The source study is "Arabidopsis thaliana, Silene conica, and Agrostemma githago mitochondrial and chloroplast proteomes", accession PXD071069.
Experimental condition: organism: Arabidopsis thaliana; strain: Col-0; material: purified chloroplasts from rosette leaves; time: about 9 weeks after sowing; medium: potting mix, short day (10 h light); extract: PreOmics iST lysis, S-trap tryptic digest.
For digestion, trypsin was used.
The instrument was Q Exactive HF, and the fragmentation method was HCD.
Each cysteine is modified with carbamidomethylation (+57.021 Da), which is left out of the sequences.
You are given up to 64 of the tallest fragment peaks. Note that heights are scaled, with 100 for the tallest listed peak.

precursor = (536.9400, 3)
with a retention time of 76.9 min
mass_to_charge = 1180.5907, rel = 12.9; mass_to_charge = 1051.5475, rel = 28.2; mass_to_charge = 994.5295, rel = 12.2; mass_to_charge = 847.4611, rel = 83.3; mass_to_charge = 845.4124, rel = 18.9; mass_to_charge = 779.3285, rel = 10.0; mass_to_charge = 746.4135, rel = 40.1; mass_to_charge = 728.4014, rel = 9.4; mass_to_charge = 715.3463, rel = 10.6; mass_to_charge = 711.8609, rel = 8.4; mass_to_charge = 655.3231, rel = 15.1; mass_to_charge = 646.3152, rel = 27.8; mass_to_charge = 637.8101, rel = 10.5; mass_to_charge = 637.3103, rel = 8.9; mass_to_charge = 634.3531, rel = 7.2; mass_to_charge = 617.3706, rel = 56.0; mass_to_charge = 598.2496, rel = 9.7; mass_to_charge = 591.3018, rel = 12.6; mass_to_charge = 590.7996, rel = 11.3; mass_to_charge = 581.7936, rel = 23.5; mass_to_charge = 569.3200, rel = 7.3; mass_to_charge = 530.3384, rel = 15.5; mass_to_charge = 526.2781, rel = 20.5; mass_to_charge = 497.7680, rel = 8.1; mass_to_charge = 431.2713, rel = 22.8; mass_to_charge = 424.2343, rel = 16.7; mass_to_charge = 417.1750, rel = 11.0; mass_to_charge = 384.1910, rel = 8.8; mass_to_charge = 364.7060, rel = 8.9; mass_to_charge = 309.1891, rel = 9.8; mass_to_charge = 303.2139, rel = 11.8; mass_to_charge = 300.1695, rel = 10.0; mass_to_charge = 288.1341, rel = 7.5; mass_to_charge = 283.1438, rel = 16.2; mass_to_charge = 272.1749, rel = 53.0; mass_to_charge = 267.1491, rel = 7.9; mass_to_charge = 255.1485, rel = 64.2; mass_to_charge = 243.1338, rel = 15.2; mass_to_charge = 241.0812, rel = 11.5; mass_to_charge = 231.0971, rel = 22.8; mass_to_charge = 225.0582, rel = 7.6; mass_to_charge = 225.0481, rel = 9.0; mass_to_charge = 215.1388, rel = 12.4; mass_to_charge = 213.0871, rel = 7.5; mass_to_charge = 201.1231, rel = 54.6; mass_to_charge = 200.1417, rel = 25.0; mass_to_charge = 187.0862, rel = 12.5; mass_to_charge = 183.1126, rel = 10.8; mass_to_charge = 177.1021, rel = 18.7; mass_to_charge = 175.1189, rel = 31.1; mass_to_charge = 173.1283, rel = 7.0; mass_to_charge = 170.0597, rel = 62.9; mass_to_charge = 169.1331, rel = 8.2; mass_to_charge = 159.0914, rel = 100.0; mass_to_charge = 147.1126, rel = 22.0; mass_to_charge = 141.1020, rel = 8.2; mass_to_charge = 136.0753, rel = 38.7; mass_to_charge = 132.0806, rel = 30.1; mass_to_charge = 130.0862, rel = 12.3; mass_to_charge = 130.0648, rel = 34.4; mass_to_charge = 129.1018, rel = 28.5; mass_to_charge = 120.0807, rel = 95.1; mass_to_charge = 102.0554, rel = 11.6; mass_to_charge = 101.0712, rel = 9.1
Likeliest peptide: WLEEGFTESVQKR - very strong, 99%
Molecular formula: C72H109N19O23
Backbone bonds with an ion: 12 of 12
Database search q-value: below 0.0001
Order taken from the database: none
Peak labels:
ion	m/z
Q immonium	101.0712
E immonium	102.0554
F immonium	120.0807
W immonium	159.0914
y1	175.1189
int. TE-18	213.0871
int. LE-28	215.1388
int. TE	231.0971
int. LE	243.1338
a2	272.1749
b2	300.1695
y2	303.2139
y5^2	309.1891
y6-18^2	364.7060
y7^2	424.2343
y3	431.2713
y8^2	497.7680
y9^2	526.2781
y4	530.3384
y10-18^2	581.7936
y10^2	590.7996
y10^2+i	591.3018
y5	617.3706
y11-18^2	646.3152
y11^2	655.3231
y12^2	711.8609
y6-18	728.4014
y6	746.4135
y7	847.4611
y8	994.5295
y9	1051.5475
y10	1180.5907